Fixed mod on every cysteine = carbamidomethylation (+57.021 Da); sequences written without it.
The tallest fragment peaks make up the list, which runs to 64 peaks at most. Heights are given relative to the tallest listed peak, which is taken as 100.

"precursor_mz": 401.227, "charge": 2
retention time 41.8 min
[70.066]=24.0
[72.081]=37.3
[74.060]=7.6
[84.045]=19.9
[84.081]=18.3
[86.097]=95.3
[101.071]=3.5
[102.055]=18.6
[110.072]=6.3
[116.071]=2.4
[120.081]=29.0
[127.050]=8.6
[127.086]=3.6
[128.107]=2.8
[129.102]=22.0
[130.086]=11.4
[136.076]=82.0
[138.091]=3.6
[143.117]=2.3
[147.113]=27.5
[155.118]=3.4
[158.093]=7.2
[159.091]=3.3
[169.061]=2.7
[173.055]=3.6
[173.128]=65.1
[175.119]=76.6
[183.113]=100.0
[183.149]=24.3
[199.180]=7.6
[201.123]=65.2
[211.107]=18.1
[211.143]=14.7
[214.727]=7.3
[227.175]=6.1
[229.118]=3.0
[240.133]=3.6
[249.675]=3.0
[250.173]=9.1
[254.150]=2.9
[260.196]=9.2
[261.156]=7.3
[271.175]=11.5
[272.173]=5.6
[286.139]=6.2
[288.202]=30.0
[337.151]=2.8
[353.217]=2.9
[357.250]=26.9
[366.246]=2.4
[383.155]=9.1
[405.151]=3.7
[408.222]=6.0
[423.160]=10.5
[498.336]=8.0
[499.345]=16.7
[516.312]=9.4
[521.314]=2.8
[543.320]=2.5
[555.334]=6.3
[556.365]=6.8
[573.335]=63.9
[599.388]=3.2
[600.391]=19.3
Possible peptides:
- EVGDLIR (60%)
Ions assigned: 175.119 y1, 288.202 y2, 516.312 y4, 573.335 y5, 229.118 b2, 286.139 b3, 158.093 y1-NH3, 271.175 y2-NH3, 211.107 b2-H2O, 383.155 b4-H2O, 102.055 a1, 201.123 a2, 173.055 internal GD, 199.180 internal LI-CO, 227.175 internal LI, 72.081 imm. V, 84.045 imm. E-H2O, 86.097 imm. L/I

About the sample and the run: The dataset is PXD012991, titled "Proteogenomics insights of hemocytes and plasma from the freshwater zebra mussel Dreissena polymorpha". The specimen is from Dreissena polymorpha. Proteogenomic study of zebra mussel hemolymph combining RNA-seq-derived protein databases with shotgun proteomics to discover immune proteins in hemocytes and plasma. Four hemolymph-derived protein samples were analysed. Digestion was done with trypsin. MS/MS acquired on Q Exactive.